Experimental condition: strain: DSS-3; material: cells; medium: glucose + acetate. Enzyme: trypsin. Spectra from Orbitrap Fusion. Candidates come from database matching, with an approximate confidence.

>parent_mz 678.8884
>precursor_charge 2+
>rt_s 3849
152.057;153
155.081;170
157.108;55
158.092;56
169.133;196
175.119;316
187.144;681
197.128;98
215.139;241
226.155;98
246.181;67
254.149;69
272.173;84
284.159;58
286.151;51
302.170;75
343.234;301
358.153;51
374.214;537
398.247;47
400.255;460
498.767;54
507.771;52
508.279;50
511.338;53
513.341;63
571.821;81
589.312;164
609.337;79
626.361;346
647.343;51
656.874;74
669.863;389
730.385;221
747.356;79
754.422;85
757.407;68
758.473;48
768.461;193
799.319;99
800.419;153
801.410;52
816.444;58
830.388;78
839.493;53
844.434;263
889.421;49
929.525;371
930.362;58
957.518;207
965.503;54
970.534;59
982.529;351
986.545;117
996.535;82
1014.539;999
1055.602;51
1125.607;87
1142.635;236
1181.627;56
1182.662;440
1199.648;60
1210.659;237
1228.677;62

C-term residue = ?
Lysine [K].

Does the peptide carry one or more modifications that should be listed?
None.

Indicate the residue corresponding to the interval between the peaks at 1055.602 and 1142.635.
A gap of 87.033 fits serine (S), residue mass 87.032.

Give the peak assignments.
* 246.181 = y2
* 343.234 = y3
* 400.255 = y4
* 513.341 = y5
* 768.461 = y8
* 1055.602 = y10
* 1142.635 = y11
* 571.821 = y11 2+
* 215.139 = b2
* 302.170 = b3
* 589.312 = b5
* 757.407 = b7
* 844.434 = b8
* 957.518 = b9
* 1014.539 = b10
* 507.771 = b10 2+
* 1210.659 = b12
* 1125.607 = y11-NH3
* 197.128 = b2-H2O
* 284.159 = b3-H2O
* 996.535 = b10-H2O
* 498.767 = b10-H2O 2+
* 187.144 = a2
* 816.444 = a8
* 929.525 = a9
* 986.545 = a10
* 1182.662 = a12
* 155.081 = int. GP
* 254.149 = int. GPV

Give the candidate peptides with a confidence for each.
TLSMRPASIGPVK
ID confidence: 0.99
Probable second peptide in the scan: RAGIIDQIDAQR, charge 2, m/z 678.37; its peaks: y1 175.119, y3 374.214, b5 511.338, b6 626.361, y6 730.385, b7 754.422, b9 982.529, b11 1181.627